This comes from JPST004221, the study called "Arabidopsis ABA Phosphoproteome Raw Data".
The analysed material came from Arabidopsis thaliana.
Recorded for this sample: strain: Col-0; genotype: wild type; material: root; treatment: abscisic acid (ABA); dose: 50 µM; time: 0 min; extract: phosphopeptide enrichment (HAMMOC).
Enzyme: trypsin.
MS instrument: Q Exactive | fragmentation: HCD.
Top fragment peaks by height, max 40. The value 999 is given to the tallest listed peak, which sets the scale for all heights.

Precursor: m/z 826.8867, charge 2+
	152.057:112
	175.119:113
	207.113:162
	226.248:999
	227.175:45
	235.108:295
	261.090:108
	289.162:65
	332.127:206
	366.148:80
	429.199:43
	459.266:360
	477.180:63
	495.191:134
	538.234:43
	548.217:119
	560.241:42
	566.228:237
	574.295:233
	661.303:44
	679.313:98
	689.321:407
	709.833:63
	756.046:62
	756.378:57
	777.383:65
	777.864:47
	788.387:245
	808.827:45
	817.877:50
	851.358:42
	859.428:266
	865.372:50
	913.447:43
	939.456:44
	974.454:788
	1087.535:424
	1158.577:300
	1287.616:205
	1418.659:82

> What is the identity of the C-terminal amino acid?
Arginine, R.

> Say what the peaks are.
175.119 y1 +R, 289.162 y2 +N, 459.266 y4 +GI, 574.295 y5 +N[Deamidated], 689.321 y6 +D, 788.387 y7 +V, 859.428 y8 +A, 974.454 y9 +D, 1087.535 y10 +I, 1158.577 y11 +A, 1287.616 y12 +E, 1418.659 y13 +M, 709.833 y13++, 235.108 b2 +SF, 366.148 b3 +M, 495.191 b4 +E, 566.228 b5 +A, 679.313 b6 +I, 865.372 b8 +DA, 477.180 b4-H2O, 548.217 b5-H2O, 661.303 b6-H2O, 207.113 a2, 538.234 a5, 817.877 precursor-H2O++, 261.090 internal ME, 332.127 internal MEA, 429.199 internal EAID

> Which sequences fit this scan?
SFMEAIDAVDN[Deamidated]GINR, probability 99%

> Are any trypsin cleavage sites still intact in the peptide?
Count: 0.

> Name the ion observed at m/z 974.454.
That peak, m/z 974.454, is y9: the last 9 residues (DAVDNGINR), charge 1+.

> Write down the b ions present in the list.
b2, b3, b4, b5, b6 and b8.

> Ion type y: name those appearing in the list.
y1, y2, y4, y5, y6, y7, y8, y9, y10, y11, y12 and y13.